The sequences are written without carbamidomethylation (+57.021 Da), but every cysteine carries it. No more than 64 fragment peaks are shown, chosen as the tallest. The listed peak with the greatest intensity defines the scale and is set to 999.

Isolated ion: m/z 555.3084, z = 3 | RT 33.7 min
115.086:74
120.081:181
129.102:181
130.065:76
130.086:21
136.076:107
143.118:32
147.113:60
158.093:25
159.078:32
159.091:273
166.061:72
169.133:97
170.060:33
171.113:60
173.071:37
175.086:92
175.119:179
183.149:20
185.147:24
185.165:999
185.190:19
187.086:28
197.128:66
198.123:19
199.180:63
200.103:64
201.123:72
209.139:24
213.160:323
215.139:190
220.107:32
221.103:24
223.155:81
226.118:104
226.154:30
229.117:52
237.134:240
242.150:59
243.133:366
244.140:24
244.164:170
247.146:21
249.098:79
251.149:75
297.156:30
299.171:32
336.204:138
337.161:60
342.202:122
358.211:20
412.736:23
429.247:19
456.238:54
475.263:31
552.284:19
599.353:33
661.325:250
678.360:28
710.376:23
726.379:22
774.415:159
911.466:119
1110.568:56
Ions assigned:
175.12	y1
475.26	y4
661.33	y6
774.42	y7
911.47	y8
456.24	y8(2+)
1110.57	y10
726.38	y13(2+)
213.16	b2
158.09	y1-17
185.17	a2
299.17	internal-VAQ
337.16	internal-AQH
342.20	internal-VLE
Best match: LVLEVAQHLGENSVR (confidence 0.99)
Modifications: none; Precursor error: -1.2 ppm; Explained intensity: 40%; Bonds covered: 7 of 14; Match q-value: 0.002; Order not fixed by the main ion series: L1-V2, L3-V5, A6-Q7, G10-E11, N12-V14

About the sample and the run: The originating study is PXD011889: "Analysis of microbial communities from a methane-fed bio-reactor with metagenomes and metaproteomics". Microbial communities from a methane-fed bioreactor using selenate as the electron acceptor were studied to link community members to methane oxidation and selenate reduction. Metagenomes from biological replicates served as the protein database for metaproteomic detection of expressed proteins. Recorded for this sample: organism: bioreactor microbial community (Methylocystis, Pseudoxanthomonas, Meiothermus); treatment: methane with selenate as electron acceptor. The digestion used trypsin. How were the spectra acquired? On Q Exactive Plus, using HCD.